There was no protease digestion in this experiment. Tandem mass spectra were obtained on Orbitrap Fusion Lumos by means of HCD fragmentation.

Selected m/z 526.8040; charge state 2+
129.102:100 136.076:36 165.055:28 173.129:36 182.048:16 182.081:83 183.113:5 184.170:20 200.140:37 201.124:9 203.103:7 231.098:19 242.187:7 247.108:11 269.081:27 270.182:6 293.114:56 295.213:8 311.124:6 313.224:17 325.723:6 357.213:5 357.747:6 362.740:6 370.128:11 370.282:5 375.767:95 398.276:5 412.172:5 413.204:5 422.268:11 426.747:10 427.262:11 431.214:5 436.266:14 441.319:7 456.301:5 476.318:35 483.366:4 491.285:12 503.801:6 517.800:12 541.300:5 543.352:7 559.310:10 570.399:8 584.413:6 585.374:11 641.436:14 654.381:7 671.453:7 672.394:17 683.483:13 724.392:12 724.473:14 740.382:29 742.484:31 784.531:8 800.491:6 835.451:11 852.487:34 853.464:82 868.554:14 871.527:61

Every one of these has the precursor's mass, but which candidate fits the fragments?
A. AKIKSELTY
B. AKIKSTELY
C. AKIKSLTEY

C. Matched b and y ions: 9 for A, 9 for B and 13 for C.

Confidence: 99%
Fragment annotation:
- immonium Y, 136.076
- int(SL-CO), 173.129
- y1, 182.081
- b2-NH3, 183.113
- b2, 200.140
- int(SL), 201.124
- int(TE-CO), 203.103
- int(TE), 231.098
- int(KI), 242.187
- y2-H2O, 293.114
- b3-H2O, 295.213
- y2, 311.124
- b3, 313.224
- b7-H2O^2, 362.740
- int(KIK), 370.282
- y3, 412.172
- b8-H2O^2, 427.262
- int(SLTE), 431.214
- b8^2, 436.266
- b4, 441.319
- y8^2, 491.285
- p-H2O^2, 517.800
- b6, 641.436
- b7-H2O, 724.473
- y6, 740.382
- b7, 742.484
- y7-H2O, 835.451
- y7, 853.464
- b8, 871.527